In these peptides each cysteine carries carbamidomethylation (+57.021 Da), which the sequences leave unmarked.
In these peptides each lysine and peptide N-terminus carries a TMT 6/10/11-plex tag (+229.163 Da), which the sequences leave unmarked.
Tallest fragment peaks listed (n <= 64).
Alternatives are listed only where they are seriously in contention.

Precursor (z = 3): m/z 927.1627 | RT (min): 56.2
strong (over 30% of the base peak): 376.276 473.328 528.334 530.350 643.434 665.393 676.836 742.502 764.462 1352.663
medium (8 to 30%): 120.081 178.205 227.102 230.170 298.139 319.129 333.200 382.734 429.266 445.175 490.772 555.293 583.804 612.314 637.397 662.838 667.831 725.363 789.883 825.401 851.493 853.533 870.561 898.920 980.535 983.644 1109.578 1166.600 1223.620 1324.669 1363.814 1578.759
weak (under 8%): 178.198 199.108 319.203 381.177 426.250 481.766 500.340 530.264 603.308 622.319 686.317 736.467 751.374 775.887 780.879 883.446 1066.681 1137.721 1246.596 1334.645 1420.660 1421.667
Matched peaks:
- 376.276: y1
- 473.328: y2
- 530.350: y3
- 643.434: y4
- 742.502: y5
- 870.561: y6
- 983.644: y7
- 429.266: b2
- 528.334: b3
- 665.393: b4
- 333.200: b4^2
- 764.462: b5
- 382.734: b5^2
- 851.493: b6
- 426.250: b6^2
- 980.535: b7
- 490.772: b7^2
- 1109.578: b8
- 555.293: b8^2
- 1166.600: b9
- 583.804: b9^2
- 1223.620: b10
- 612.314: b10^2
- 1352.663: b11
- 676.836: b11^2
- 725.363: b12^2
- 1578.759: b13
- 789.883: b13^2
- 825.401: b14^2
- 898.920: b15^2
- 853.533: y6-17
- 1066.681: y8-64
- 1137.721: y9-64
- 1363.814: y11-64
- 481.766: b7-18^2
- 603.308: b10-18^2
- 1334.645: b11-18
- 667.831: b11-18^2
- 780.879: b13-18^2
- 500.340: a3
- 637.397: a4
- 736.467: a5
- 1324.669: a11
- 199.108: int EP-28
- 227.102: int EP
- 298.139: int PEA
- 445.175: int PEAM[Oxidation]
- 686.317: int PEAM[Oxidation]LQ
- 230.170: whole tag
Potential peptides:
1) AQVHVSEEGGEPEAM[Oxidation]LQVLGPK	0.99
Modifications: oxidation on M15
Mass error: +1.3 ppm
Explained intensity: 90%
Backbone bonds with an ion: 20 of 21
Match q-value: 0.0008
Source protein: Gelsolin (Gsn, P13020)
Measured neutral mass: 2778.466 Da

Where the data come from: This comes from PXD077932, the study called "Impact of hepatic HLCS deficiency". Derived from Mus musculus. Digestion was done with trypsin. Recorded with HCD fragmentation (instrument: Orbitrap Fusion Lumos).